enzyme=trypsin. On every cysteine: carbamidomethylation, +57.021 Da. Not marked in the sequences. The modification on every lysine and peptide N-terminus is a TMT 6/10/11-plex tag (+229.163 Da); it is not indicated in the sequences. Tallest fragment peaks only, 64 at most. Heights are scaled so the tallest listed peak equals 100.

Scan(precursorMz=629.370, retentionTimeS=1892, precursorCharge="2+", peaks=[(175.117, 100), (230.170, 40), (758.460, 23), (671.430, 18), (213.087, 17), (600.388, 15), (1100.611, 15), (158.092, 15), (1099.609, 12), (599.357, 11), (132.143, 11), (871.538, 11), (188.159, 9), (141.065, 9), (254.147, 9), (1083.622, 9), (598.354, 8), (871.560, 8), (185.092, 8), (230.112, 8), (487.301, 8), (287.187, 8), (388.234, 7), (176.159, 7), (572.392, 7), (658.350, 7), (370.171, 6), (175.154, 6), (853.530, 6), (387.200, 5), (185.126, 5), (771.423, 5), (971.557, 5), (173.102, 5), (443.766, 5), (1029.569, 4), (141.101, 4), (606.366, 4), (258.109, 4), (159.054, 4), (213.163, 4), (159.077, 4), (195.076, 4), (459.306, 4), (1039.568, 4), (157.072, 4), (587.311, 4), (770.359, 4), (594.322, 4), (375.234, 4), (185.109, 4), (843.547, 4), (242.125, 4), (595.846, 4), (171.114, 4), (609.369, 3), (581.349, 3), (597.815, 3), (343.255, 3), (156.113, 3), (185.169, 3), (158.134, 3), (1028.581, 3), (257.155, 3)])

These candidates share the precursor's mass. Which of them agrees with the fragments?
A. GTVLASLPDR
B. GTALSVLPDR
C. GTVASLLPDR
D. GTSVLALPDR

A, that is, GTVLASLPDR.

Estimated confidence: very high, 99%
Fragment assignments: 158.092 [y1-NH3], 175.117 [y1], 185.092 [internal PD-CO], 185.126 [internal LA], 213.087 [internal PD], 230.170 [whole tag], 287.187 [b1], 370.171 [y3-NH3], 387.200 [y3], 388.234 [b2], 459.306 [a3], 487.301 [b3], 572.392 [a4], 587.311 [y5], 600.388 [b4], 658.350 [y6], 671.430 [b5], 758.460 [b6], 771.423 [y7], 843.547 [a7], 853.530 [b7-H2O], 871.538 [b7], 971.557 [y9], 1083.622 [b9]